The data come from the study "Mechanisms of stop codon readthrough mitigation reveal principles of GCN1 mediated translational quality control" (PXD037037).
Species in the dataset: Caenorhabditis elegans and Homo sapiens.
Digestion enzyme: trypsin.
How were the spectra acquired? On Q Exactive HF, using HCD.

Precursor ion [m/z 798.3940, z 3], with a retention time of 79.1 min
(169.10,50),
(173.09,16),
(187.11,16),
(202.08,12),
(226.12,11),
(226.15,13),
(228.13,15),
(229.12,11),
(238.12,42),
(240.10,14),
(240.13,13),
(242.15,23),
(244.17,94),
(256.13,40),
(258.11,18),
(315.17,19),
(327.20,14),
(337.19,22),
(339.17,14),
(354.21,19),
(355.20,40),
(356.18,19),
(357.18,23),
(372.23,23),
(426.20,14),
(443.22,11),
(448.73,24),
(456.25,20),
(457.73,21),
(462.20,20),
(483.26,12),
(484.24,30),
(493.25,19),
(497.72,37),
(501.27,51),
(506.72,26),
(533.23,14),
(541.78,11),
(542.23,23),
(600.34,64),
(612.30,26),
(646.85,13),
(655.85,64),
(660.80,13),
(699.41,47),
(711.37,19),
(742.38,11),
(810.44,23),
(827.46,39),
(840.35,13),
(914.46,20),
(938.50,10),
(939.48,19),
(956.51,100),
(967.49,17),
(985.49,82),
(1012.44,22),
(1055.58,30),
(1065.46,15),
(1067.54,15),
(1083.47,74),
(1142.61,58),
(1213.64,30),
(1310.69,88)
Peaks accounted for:
244.17 y2
372.23 y3
501.27 y4
600.34 y5
699.41 y6
827.46 y7
956.51 y8
1055.58 y9
1142.61 y10
1213.64 y11
1310.69 y12
655.85 y12 2+
840.35 b7
1012.44 b9
506.72 b9 2+
1083.47 b10
542.23 b10 2+
226.15 y2-H2O
354.21 y3-H2O
355.20 y3-NH3
483.26 y4-H2O
484.24 y4-NH3
810.44 y7-NH3
938.50 y8-H2O
939.48 y8-NH3
646.85 y12-H2O 2+
327.20 b3-NH3
228.13 b4-H2O 2+
742.38 b7-H3PO4
462.20 b8-H2O 2+
914.46 b9-H3PO4
457.73 b9-H3PO4 2+
497.72 b9-H2O 2+
985.49 b10-H3PO4
1065.46 b10-H2O
493.25 b10-H3PO4 2+
533.23 b10-H2O 2+
541.78 b11-H3PO4 2+
660.80 b13-H2O 2+
169.10 AP internal
173.09 AT internal
187.11 SV internal
226.12 QP internal
229.12 VE internal
238.12 PAS-H2O internal
240.10 EQ-H2O internal
240.13 AAP internal
256.13 PAS internal
258.11 EQ internal
315.17 ATAA internal
339.17 VEQ-H2O internal
357.18 VEQ internal
612.30 PASVEQ internal
Peptide matches:
1) KKSES[Phospho]EATAAPASVEQVVEQPK (prob. 90%)
Theoretical neutral mass: 2392.1523 Da; Precursor mass error: +3.3 ppm; Matched intensity: 89%; Cleavages seen: 13 of 21; Taxon: Caenorhabditis elegans; Precursor neutral mass: 2392.160 Da